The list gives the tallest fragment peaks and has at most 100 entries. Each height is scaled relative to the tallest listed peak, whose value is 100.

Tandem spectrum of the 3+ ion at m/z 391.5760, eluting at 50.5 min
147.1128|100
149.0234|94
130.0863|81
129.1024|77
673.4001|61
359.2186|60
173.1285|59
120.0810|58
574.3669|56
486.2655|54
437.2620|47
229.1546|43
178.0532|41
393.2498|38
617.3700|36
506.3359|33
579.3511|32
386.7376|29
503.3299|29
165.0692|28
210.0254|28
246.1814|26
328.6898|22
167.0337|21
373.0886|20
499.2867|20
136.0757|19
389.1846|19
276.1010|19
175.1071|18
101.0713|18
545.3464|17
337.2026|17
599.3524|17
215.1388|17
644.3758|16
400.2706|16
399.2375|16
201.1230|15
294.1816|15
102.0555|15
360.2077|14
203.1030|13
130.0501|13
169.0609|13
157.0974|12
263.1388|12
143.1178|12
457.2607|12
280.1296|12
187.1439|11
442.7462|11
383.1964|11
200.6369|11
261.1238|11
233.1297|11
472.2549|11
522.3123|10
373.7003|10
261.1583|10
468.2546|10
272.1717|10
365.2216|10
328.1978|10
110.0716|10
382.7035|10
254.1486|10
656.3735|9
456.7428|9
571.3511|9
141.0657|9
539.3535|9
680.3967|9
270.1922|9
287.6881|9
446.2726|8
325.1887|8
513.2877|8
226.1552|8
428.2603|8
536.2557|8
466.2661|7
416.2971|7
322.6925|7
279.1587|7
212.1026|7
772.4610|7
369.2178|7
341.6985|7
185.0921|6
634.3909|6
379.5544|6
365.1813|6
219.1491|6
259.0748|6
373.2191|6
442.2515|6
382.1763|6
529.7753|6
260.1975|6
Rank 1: RLESLASRLK
P(correct): 99%
PTMs: none | Elemental formula: C50H93N17O15 | Error: +2.1 ppm | Matched intensity: 25% | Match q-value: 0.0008 | From protein: Unconventional myosin-XVIIIa (MYO18A, Q92614) | Location: 1840-1849 | Species: Homo sapiens | Neutral mass: 1171.706 Da
Fragment assignments:
Imm-E	102.0555
y1-H2O+	129.1024
y1-NH3+	130.0863
y1+	147.1128
y2+	260.1975
b2+	270.1922
y5++	287.6881
b3+	399.2375
y3+	416.2971
internal LASR	428.2603
b8++	457.2607
b4-H2O+	468.2546
b4+	486.2655
y4+	503.3299
y5+	574.3669
b5+	599.3524

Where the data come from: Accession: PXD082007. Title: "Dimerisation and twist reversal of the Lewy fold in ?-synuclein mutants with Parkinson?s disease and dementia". This one is from Homo sapiens. Conditions of this sample: material: brain; extract: sarkosyl-insoluble fraction; method: label-free LC-MS/MS, Q Exactive Plus. The proteins were cleaved with trypsin. Note that fragmentation was by HCD.